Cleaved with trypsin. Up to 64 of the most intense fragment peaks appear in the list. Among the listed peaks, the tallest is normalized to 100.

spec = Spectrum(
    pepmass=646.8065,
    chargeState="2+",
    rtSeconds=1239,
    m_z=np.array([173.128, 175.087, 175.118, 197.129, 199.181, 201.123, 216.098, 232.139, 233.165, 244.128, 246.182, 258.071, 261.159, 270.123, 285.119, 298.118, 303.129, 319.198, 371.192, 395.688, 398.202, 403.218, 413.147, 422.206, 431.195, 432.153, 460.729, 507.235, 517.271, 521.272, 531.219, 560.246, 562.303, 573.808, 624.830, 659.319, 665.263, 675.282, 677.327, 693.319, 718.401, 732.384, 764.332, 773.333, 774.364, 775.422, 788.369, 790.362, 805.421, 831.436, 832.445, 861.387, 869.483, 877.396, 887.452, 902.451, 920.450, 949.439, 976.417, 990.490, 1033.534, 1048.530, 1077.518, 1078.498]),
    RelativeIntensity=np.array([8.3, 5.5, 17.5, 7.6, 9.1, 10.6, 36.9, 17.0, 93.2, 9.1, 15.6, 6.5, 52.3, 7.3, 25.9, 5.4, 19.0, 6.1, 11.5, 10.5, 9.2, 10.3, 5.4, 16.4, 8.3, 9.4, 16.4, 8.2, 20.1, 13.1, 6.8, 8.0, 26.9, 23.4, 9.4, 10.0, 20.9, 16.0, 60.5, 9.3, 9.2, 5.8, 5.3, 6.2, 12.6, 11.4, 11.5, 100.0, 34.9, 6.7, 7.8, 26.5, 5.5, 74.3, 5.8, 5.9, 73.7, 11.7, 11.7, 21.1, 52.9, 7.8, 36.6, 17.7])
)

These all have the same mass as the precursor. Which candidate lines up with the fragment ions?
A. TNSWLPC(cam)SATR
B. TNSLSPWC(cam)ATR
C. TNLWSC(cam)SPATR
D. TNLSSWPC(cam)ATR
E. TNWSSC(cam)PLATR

B
Series b and y, matched ions: 5 for A, 10 for B, 3 for C, 7 for D and 3 for E.

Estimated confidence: 99%
Interpreted peaks: y1 at 175.12, b2 at 216.10, b3-H2O at 285.12, b3 at 303.13, y6++ at 395.69, b4-H2O at 398.20, y4 at 507.24, y5 at 693.32, y6-NH3 at 773.33, y6 at 790.36, y7 at 877.40, y8 at 990.49, y9 at 1077.52